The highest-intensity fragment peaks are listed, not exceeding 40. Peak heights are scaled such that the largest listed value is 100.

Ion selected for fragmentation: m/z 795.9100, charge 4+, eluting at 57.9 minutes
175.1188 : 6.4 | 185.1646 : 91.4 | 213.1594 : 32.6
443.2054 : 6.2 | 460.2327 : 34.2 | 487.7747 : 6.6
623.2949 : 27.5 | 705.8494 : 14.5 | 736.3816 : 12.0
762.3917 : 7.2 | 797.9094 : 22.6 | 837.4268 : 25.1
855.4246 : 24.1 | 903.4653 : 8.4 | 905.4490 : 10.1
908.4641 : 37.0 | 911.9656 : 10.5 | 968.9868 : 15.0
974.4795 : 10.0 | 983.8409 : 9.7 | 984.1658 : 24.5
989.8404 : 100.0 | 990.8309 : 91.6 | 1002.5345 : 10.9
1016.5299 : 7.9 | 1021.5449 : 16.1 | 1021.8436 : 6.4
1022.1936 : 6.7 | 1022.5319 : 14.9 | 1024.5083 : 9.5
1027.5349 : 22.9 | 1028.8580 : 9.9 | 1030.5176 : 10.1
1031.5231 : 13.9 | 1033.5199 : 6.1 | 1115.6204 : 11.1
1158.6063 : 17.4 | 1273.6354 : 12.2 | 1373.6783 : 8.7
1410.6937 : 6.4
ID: VLGSNVREFLQ[+0.9840]NLDALHDHLATIYPGMR
P(correct): 75%
Runners-up: VLGSNVREFLQNLDALHDHLATIYPGMR via the M+1 peak - 15%; VLGSNVREFLQN[+0.9840]LDALHDHLATIYPGMR - 10%
Taxon: Homo sapiens
What each peak is for the leading candidate:
175.1188 : 6.4 = y1 | 185.1646 : 91.4 = a2 | 213.1594 : 32.6 = b2
443.2054 : 6.2 = y4-17 | 460.2327 : 34.2 = y4 | 487.7747 : 6.6 = unassigned
623.2949 : 27.5 = y5 | 705.8494 : 14.5 = y12^2 | 736.3816 : 12.0 = y6
762.3917 : 7.2 = y13^2 | 797.9094 : 22.6 = y14^2 | 837.4268 : 25.1 = y7
855.4246 : 24.1 = y15^2 | 903.4653 : 8.4 = unassigned | 905.4490 : 10.1 = unassigned
908.4641 : 37.0 = y8 | 911.9656 : 10.5 = y16^2 | 968.9868 : 15.0 = y17^2
974.4795 : 10.0 = unassigned | 983.8409 : 9.7 = unassigned | 984.1658 : 24.5 = unassigned
989.8404 : 100.0 = unassigned | 990.8309 : 91.6 = unassigned | 1002.5345 : 10.9 = b9
1016.5299 : 7.9 = unassigned | 1021.5449 : 16.1 = y9 | 1021.8436 : 6.4 = unassigned
1022.1936 : 6.7 = unassigned | 1022.5319 : 14.9 = unassigned | 1024.5083 : 9.5 = y18-18^2
1027.5349 : 22.9 = unassigned | 1028.8580 : 9.9 = unassigned | 1030.5176 : 10.1 = unassigned
1031.5231 : 13.9 = unassigned | 1033.5199 : 6.1 = unassigned | 1115.6204 : 11.1 = b10
1158.6063 : 17.4 = y10 | 1273.6354 : 12.2 = y11 | 1373.6783 : 8.7 = unassigned
1410.6937 : 6.4 = y12

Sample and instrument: Sample origin: Homo sapiens. Proteolysis: trypsin. How were the ions fragmented? By HCD.